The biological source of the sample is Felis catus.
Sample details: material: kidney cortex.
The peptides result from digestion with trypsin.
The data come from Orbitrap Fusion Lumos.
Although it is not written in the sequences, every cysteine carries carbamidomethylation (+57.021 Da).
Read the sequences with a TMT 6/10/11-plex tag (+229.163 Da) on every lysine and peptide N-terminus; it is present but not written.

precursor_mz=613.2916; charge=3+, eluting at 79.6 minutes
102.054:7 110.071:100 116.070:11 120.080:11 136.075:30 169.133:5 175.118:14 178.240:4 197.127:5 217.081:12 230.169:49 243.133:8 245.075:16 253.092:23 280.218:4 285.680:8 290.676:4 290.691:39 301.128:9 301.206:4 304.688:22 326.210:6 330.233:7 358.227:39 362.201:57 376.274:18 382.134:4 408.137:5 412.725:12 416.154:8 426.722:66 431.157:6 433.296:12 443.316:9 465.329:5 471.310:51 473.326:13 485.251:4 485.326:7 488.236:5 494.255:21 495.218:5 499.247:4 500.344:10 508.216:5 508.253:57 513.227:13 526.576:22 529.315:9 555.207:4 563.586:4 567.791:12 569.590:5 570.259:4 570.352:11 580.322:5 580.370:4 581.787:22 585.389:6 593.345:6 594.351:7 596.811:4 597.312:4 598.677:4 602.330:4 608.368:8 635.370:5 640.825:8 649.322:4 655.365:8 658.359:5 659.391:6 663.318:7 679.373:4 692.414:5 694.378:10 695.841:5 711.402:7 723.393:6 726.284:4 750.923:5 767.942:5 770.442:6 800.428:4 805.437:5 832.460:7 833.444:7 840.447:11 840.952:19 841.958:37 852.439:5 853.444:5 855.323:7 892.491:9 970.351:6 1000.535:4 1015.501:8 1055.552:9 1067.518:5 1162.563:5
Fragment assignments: {"immonium H": 110.071, "b5++": 426.722, "b4++": 362.201, "b6++": 508.253, "b2": 471.310, "tag ion": 230.169, "b1": 358.227, "immonium Y": 136.075, "int. HD": 253.092, "b7++": 581.787, "b3++": 304.688, "int. DE": 245.075, "y4": 513.227, "int. DE-CO": 217.081, "immonium F": 120.080, "int. YH": 301.128, "a2": 443.316, "b3": 608.368, "int. YHD": 416.154, "b6": 1015.501, "y2-H2O": 243.133, "b8++": 663.318, "immonium E": 102.054, "a1": 330.233, "b4": 723.393, "int. DEY": 408.137, "y4-H2O": 495.218, "b7": 1162.563, "b5 13C": 853.444, "b5": 852.439, "int. HDE": 382.134, "b6-H2O++": 499.247, "a3": 580.370, "int. DEYF": 555.207}
Leading candidate: QLHDEYFYHDEL (near certain, 99%)
Mods: only the fixed ones | Molecular formula: C82[13C]4H117N18[15N]O26 | Calculated mass: 1836.8522 Da | Error: +0.4 ppm | Share of listed intensity explained: 56% | Bonds covered: 8 of 11 | Protein match: EF-hand domain-containing protein (RCN2, A0ABI7YAS5) | Taxon: Felis catus | Precursor neutral mass: 1836.853 Da